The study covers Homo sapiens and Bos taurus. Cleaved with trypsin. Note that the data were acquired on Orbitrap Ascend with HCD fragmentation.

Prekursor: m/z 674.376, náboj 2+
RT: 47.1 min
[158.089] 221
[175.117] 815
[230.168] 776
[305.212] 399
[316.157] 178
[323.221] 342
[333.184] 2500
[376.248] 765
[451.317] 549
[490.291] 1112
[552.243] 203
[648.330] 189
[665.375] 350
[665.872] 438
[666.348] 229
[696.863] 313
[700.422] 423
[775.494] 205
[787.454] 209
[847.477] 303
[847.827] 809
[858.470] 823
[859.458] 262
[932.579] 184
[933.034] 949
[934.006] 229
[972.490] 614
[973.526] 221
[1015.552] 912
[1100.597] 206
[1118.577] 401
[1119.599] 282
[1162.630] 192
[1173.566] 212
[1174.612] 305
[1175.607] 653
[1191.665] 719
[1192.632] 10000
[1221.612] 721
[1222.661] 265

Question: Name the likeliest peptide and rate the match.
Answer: (+304.21)-ANPLSLDSAR (prob. 0.99)

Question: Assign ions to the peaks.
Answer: y1 175.12, y3 333.18, y6 648.33, y8 858.47, y9 972.49, b1 376.25, b2 490.29, b4 700.42, b5 787.45, b7 1015.55, y1-NH3 158.09, y3-NH3 316.16, precursor-H2O^2 665.38, intact tag 305.21, precursor-H2O^2 isotope 665.87

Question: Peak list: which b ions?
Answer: b1, b2, b4, b5 and b7.

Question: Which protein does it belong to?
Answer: Insulin receptor substrate 4 (IRS4, O14654, Homo sapiens), residues 985 to 994.